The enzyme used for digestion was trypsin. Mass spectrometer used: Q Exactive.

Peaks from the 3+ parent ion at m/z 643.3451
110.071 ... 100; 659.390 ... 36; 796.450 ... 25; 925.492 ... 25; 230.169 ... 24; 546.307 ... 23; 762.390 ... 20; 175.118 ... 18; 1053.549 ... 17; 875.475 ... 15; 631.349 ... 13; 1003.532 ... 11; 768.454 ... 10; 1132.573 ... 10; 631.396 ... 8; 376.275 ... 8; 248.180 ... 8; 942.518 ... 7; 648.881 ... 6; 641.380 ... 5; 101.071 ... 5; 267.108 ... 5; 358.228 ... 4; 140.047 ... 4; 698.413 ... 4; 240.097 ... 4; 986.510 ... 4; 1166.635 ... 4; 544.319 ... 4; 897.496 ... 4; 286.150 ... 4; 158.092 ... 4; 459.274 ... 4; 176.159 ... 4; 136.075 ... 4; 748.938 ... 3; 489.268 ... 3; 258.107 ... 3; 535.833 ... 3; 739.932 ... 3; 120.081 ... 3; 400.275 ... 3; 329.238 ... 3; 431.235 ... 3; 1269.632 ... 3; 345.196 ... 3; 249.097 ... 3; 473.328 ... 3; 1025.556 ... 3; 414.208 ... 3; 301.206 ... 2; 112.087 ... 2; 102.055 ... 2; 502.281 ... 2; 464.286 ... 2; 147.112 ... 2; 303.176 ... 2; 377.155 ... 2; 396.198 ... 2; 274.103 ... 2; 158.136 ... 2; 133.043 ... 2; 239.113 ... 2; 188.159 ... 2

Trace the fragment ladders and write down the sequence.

The precursor ion (m/z 643.3451, charge 3+) has a neutral mass of 1927.013 Da.

y ions: C-terminus first, starting mass water plus a proton (19.018):
y1 175.118: +156.100 = R
y2 303.176: +128.058 = Q
y3 431.235: +128.059 = Q
y4 544.319: +113.084 = L/I
y5 631.349: +87.030 = S
y6 762.390: +131.041 = M
y7 875.475: +113.085 = L/I
y8 1003.532: +128.057 = Q
y9 1132.573: +129.041 = E
y10 1269.632: +137.059 = H
What is left from the last y ion to MH+: 658.39 = an unassigned stretch

b ions in order from the N-terminus, measured from a proton (1.007):
b1 358.228: +357.221 = Q with the terminal +229.16
b2 459.274: +101.046 = T
b3 546.307: +87.033 = S
b4 659.390: +113.083 = L/I
b5 796.450: +137.060 = H
b6 925.492: +129.042 = E
b7 1053.549: +128.057 = Q
b8 1166.635: +113.086 = L/I

The matching sequence is [TMT6plex]-QTSLHEQLMSLQQR, which has a calculated mass of 1927.015 Da. The mass differences alone cannot distinguish L from I.

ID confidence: 0.99
Peaks accounted for: 175.12 (y1), 303.18 (y2), 431.24 (y3), 544.32 (y4), 631.35 (y5), 762.39 (y6), 875.48 (y7), 1003.53 (y8), 1132.57 (y9), 1269.63 (y10), 358.23 (b1), 459.27 (b2), 546.31 (b3), 659.39 (b4), 796.45 (b5), 925.49 (b6), 1053.55 (b7), 1166.64 (b8), 158.09 (y1-NH3), 286.15 (y2-NH3), 414.21 (y3-NH3), 986.51 (y8-NH3), 641.38 (b4-H2O), 631.40 (a4), 768.45 (a5), 897.50 (a6), 1025.56 (a7), 239.11 (internal HE-CO), 240.10 (internal EQ-H2O), 249.10 (internal HE-H2O), 258.11 (internal EQ), 267.11 (internal HE), 101.07 (immonium Q), 102.06 (immonium E), 110.07 (immonium H), 112.09 (immonium R-NH3), 230.17 (tag ion)